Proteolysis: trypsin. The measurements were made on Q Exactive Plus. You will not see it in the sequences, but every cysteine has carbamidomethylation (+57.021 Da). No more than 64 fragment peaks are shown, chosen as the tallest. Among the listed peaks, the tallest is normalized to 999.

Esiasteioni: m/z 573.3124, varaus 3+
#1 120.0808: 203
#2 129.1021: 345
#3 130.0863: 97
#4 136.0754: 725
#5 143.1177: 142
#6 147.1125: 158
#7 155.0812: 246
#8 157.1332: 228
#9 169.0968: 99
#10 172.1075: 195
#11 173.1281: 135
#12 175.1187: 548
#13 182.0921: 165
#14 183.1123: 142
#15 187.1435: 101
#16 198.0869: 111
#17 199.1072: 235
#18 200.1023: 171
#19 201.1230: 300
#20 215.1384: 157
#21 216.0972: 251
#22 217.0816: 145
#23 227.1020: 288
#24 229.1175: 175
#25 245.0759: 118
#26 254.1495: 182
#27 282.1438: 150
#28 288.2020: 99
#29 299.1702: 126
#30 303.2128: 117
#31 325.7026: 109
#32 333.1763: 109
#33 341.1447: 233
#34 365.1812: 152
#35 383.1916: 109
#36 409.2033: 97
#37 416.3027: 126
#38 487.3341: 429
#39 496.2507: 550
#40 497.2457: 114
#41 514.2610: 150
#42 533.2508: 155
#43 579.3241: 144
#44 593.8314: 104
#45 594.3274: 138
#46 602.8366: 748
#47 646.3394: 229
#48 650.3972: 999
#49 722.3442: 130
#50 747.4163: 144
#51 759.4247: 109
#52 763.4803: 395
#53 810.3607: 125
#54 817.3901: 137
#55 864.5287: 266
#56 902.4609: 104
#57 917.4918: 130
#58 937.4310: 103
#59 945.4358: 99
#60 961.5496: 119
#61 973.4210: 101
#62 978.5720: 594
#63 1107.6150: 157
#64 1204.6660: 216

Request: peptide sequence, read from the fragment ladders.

Precursor neutral mass is 1716.915 Da (m/z 573.3124, charge state 3+).

We read the y series from the C-terminus, starting from water plus a proton (19.018):
y1 175.1187: +156.1009 = R
y2 303.2128: +128.0941 = K
y4 487.3341: +184.1213 = tentatively A + L/I, order unknown
y5 650.3972: +163.0631 = Y
y6 763.4803: +113.0831 = L/I
y7 864.5287: +101.0484 = T
y8 978.5720: +114.0433 = N
y9 1107.6150: +129.0430 = E
y10 1204.6660: +97.0510 = P
Step from the final y ion to the whole peptide (MH+): 513.26 = an unresolved gap

Reading the b ions from the N-terminus, with a proton (1.007) as the start:
b2 200.1023: +199.0950 = tentatively A + Q, order unknown
b3 299.1702: +99.0679 = V
b5 514.2610: +215.0908 = tentatively N + T, or Q + S, order unknown

Result: (199.0950 Da)V(215.0908 Da)PENTLY(184.1213 Da)KR, incomplete where a mass is shown. Read L as L or I.

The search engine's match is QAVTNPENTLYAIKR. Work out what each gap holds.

- QA: calculated 199.096, observed 199.0950
- TN: calculated 215.091, observed 215.0908
- AI: calculated 184.121, observed 184.1213
The peptide's calculated mass is 1716.916 Da.

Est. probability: 99%
Fragment assignments:
  136.0754 Imm-Y
  172.1075 a2
  173.1281 internal VT-CO
  175.1187 y1
  182.0921 b2-H2O
  183.1123 internal VT-H2O
  187.1435 internal TL-CO
  198.0869 internal TN-H2O
  199.1072 internal PE-CO
  200.1023 b2
  201.1230 internal VT
  215.1384 internal TL
  216.0972 internal TN
  227.1020 internal PE
  282.1438 b3-NH3
  299.1702 b3
  303.2128 y2
  325.7026 y5^2
  341.1447 internal NPE
  383.1916 b4-NH3
  487.3341 y4
  496.2507 b5-H2O
  514.2610 b5
  593.8314 y10-H2O^2
  594.3274 y10-NH3^2
  602.8366 y10^2
  650.3972 y5
  722.3442 b7-H2O
  763.4803 y6
  864.5287 y7
  937.4310 b9-H2O
  961.5496 y8-NH3
  978.5720 y8
  1107.6150 y9
  1204.6660 y10